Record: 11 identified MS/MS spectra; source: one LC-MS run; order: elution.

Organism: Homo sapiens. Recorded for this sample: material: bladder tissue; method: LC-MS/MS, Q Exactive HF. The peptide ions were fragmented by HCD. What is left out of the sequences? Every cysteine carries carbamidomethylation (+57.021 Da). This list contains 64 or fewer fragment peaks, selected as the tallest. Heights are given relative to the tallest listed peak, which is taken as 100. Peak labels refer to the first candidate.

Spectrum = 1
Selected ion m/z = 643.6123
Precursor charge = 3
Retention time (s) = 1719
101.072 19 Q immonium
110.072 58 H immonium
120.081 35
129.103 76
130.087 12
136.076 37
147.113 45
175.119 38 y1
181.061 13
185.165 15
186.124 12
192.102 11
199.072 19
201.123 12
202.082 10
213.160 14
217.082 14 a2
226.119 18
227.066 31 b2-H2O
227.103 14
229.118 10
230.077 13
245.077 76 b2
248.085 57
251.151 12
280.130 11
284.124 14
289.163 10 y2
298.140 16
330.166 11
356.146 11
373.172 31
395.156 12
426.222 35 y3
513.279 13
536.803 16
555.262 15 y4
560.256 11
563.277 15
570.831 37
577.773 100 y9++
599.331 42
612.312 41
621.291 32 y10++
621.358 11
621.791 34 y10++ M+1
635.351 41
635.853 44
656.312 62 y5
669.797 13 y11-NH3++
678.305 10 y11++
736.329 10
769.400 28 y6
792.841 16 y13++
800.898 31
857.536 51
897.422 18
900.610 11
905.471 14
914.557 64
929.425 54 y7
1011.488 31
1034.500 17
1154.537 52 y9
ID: EDVNDNSPQCITEHNR selected as M+1, 0.90
Modifications: only the fixed ones
Chemical formula: C75H118N26O32S
Explained intensity: 40%
Bonds covered: 12 of 15

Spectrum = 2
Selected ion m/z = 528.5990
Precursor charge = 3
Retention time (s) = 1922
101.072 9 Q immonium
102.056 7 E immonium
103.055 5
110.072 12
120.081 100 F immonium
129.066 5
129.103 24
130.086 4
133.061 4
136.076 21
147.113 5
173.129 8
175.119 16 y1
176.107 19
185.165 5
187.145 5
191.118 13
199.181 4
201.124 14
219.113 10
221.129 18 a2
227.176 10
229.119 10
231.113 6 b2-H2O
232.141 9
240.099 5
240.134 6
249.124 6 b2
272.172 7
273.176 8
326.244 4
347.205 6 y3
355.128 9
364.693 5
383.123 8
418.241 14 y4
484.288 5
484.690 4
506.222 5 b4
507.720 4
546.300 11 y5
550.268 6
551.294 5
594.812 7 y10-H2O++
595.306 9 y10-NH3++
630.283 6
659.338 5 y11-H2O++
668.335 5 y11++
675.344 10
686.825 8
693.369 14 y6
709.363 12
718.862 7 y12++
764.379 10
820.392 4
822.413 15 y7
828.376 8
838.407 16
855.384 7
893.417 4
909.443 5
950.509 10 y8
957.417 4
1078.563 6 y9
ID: FTEQQKEFQATAR, 0.99
Modifications: none
Chemical formula: C69H106N20O23
Explained intensity: 44%
Bonds covered: 10 of 12

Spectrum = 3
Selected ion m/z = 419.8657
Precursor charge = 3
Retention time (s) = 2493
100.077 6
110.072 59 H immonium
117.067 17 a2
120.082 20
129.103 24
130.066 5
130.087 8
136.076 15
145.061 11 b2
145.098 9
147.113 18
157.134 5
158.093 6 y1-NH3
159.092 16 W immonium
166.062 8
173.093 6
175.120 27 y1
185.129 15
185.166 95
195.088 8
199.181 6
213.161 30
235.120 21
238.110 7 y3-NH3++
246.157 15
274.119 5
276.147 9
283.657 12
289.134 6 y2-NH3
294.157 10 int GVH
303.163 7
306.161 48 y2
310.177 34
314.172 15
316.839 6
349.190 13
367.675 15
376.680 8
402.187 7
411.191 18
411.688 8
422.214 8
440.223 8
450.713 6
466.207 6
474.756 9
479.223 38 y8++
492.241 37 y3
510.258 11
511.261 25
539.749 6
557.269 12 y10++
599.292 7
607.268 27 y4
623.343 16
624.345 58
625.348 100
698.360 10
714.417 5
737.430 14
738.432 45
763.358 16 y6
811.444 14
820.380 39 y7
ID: GSGVHGGVDWMR, 0.99
Modifications: none
Chemical formula: C53H80N18O16S
Explained intensity: 31%
Bonds covered: 8 of 11

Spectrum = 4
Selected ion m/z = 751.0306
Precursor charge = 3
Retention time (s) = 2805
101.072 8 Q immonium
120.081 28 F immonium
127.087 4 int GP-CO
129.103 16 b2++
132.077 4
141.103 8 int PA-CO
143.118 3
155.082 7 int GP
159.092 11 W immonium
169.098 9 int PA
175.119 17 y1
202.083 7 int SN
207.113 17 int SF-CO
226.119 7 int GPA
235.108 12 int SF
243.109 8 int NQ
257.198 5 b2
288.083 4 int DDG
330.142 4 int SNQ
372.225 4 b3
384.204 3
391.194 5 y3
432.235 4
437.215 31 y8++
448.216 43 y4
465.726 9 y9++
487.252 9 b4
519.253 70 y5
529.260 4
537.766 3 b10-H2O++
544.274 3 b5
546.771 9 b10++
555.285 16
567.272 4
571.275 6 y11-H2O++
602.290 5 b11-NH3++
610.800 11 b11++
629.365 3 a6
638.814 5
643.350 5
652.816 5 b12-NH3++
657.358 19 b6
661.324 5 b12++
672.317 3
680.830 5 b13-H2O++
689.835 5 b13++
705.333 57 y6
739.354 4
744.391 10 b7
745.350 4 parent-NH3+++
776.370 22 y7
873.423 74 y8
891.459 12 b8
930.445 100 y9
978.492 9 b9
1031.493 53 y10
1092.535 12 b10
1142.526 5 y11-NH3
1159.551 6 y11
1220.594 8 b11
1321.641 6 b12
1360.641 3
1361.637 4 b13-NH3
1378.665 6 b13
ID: KKDDGISFSNQTGPAWAGSER, 0.99
Modifications: none
Chemical formula: C96H147N29O34
Explained intensity: 93%
Bonds covered: 18 of 20

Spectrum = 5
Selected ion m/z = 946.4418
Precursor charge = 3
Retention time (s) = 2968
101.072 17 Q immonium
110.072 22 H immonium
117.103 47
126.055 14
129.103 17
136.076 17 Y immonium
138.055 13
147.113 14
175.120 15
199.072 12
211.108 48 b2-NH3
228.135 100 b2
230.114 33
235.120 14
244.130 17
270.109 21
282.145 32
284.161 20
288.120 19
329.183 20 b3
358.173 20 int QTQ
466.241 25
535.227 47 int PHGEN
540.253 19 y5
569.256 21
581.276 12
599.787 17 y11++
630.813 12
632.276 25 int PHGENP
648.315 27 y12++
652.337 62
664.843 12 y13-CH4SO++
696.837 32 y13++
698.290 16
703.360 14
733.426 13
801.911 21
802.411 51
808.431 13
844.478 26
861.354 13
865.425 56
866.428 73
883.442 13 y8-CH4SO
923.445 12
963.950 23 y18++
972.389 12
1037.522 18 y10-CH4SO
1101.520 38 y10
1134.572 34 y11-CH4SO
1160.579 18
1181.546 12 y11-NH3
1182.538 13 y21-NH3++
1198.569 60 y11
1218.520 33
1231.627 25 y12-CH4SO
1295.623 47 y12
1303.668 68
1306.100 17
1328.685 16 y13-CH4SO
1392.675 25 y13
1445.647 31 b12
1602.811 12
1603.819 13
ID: VQTQQYYPHGENPPPPGFIM(+15.99)HGNVN, 0.90
Modifications: oxidation on M20
Chemical formula: C127H181N35O38S
Explained intensity: 46%
Bonds covered: 8 of 24

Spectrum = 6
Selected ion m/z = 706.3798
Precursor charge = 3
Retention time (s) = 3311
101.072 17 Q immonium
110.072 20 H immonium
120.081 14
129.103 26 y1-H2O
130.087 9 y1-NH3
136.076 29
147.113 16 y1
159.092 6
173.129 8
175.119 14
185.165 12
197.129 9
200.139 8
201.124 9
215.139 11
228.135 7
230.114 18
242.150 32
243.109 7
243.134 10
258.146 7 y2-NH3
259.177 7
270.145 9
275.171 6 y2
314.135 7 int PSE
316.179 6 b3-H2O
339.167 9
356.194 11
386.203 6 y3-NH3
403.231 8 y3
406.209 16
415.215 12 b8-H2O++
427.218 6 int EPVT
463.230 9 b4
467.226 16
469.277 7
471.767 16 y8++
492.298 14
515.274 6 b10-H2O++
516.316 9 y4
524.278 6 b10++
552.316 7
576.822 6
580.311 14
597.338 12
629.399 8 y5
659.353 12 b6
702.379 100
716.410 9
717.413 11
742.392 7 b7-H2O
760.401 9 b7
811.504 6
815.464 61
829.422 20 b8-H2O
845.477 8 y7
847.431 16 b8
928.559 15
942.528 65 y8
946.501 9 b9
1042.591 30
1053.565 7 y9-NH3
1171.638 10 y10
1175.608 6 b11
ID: HPVEPVTSVTQPSELLQQK, 0.99
Modifications: none
Chemical formula: C93H153N25O31
Explained intensity: 40%
Bonds covered: 13 of 18

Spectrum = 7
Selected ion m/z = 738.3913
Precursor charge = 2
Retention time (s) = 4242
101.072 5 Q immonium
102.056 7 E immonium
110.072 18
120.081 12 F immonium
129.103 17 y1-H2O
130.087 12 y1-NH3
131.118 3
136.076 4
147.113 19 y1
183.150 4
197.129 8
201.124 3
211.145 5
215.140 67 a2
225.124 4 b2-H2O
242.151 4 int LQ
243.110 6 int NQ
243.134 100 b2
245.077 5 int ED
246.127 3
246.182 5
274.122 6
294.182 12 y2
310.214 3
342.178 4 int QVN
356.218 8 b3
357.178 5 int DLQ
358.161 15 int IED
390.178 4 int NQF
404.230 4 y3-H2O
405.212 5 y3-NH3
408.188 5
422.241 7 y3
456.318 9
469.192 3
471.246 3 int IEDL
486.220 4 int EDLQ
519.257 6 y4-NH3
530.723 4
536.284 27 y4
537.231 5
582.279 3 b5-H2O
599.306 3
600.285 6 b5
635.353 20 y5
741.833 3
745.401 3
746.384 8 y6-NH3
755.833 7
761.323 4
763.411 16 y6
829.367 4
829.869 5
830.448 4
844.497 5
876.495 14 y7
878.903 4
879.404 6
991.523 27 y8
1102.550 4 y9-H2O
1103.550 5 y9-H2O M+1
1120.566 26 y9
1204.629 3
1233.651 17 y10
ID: LEIEDLQVNQFK, 0.99
Modifications: none
Chemical formula: C66H106N16O22
Explained intensity: 78%
Bonds covered: 10 of 11

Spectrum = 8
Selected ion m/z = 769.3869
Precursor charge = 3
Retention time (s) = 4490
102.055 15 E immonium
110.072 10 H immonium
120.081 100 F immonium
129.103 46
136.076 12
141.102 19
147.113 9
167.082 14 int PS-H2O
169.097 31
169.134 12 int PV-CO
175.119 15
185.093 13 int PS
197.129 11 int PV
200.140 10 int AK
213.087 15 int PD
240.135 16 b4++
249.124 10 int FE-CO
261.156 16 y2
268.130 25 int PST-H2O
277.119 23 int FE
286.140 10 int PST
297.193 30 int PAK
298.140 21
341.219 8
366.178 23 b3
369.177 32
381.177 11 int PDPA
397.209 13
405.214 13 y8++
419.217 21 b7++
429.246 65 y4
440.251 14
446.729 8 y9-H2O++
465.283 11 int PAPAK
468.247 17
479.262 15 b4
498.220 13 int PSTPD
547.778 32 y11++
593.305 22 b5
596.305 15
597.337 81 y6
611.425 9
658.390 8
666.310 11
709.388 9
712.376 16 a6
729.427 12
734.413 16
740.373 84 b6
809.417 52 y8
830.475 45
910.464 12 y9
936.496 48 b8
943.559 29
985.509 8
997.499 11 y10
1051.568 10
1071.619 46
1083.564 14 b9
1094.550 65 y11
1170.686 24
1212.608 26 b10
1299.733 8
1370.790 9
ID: LDHINFPVFEPSTPDPAPAKN, 0.99
Modifications: none
Chemical formula: C106H156N26O32
Explained intensity: 66%
Bonds covered: 14 of 20
Apparently also in the isolation window: APAEVQITAEQLLR [z=2] - b2 169.097, y1 175.119, b4 369.177, b5 468.247, b6 596.305, y5 658.390, b7 709.388, y6 729.427, y7 830.475, y8 943.559, y9 1071.619, y10 1170.686, y11 1299.733

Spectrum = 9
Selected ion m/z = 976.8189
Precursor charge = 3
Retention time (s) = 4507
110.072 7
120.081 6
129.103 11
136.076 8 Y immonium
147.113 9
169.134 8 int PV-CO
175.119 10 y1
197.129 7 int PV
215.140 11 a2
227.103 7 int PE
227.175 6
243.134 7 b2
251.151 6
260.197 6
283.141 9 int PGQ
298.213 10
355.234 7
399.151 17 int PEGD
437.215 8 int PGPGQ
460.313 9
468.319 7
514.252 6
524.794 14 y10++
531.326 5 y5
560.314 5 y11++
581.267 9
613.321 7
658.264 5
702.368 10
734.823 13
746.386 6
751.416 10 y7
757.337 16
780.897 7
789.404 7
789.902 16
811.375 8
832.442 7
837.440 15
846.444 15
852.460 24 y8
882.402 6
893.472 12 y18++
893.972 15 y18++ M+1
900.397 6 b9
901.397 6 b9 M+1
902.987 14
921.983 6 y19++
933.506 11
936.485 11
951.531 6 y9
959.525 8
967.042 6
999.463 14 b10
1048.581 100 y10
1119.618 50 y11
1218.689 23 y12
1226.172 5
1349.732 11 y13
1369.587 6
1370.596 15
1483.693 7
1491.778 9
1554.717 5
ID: Q(+0.98)IPEGDSTAVSGPGPGQMVAPVTGYSLGVR, 0.90
Modifications: deamidation on Q1
Chemical formula: C126H202N34O44S
Explained intensity: 54%
Bonds covered: 14 of 29

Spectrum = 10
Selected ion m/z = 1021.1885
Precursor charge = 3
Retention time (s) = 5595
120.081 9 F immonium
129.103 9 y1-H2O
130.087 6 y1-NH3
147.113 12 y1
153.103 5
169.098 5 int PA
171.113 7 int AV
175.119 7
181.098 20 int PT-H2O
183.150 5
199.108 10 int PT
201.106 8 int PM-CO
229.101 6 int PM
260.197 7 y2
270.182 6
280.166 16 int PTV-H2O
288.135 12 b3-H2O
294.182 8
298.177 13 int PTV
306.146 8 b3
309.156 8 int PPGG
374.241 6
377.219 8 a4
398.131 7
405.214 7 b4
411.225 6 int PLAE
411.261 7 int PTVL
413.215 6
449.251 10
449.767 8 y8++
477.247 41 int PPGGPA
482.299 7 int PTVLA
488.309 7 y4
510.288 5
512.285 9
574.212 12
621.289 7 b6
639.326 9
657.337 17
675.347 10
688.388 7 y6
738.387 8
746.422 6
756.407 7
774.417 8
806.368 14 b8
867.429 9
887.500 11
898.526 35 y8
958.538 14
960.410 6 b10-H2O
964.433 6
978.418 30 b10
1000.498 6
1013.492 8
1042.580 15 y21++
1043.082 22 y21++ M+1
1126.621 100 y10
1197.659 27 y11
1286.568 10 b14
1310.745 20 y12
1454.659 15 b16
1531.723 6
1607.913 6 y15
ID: FSAVSEGQGDPPGGPAPTVLAPMPLAEVELK, 0.99
Modifications: none
Chemical formula: C137H217N33O44S
Explained intensity: 72%
Bonds covered: 15 of 30

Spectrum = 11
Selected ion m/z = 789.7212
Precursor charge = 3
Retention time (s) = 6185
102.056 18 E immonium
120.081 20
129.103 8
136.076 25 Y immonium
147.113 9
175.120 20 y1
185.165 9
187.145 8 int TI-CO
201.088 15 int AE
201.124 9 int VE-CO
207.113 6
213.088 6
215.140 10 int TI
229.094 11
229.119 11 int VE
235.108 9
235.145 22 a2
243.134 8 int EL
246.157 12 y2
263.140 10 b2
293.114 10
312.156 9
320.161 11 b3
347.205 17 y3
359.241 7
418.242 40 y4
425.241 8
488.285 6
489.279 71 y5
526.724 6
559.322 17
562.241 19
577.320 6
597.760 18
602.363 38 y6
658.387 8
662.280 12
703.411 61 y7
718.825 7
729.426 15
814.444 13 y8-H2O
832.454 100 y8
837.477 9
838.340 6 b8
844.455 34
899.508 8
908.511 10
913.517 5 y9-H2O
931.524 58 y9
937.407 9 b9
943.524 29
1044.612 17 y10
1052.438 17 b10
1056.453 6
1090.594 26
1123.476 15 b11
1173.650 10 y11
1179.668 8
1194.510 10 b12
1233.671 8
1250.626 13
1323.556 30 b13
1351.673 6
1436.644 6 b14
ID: YVGMASDNVDAAELVETIAATAR, 0.99
Modifications: none
Chemical formula: C100H163N27O37S
Explained intensity: 65%
Bonds covered: 17 of 22